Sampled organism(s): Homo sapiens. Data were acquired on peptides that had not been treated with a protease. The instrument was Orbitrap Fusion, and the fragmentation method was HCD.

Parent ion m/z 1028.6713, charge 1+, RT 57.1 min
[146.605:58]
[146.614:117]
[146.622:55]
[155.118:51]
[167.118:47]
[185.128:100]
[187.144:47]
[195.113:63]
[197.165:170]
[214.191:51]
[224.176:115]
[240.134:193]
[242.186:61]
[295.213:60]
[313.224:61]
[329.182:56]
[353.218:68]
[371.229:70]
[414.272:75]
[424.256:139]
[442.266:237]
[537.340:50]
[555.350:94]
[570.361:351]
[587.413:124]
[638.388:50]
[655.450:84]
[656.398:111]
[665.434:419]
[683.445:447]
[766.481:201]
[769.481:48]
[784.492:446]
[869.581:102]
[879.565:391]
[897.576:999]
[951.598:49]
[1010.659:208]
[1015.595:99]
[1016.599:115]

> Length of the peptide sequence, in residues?
A total of 9 residues.

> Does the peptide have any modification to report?
The answer is no.

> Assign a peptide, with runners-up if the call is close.
KLAEKLTIL, probability 0.99

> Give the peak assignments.
897.576 = b8, 683.445 = b6, 784.492 = b7, 665.434 = b6-18, 879.565 = b8-18, 570.361 = b5, 442.266 = b4, 1010.659 = prec-18, 766.481 = b7-18, 424.256 = b4-18, 587.413 = y5, 869.581 = a8, 185.128 = internal-LA, 655.450 = a6, 414.272 = a4, 371.229 = internal-EKL, 353.218 = internal-EKL-18, 313.224 = b3, 242.186 = b2, 329.182 = internal-AEK, 214.191 = a2, 769.481 = y7-18

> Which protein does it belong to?
Nck-associated protein 1 (NCKAP1, Q9Y2A7), residues 12 to 20; it is shared, with other genes numbering 1.

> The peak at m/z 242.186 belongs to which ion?
The peak at m/z 242.186 belongs to b2, i.e. the first 2 residues (KL), charge 1+.

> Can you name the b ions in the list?
b2, b3, b4, b5, b6, b7 and b8.

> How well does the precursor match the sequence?
Calculated m/z 1028.6714 implies an error of -0.1 ppm.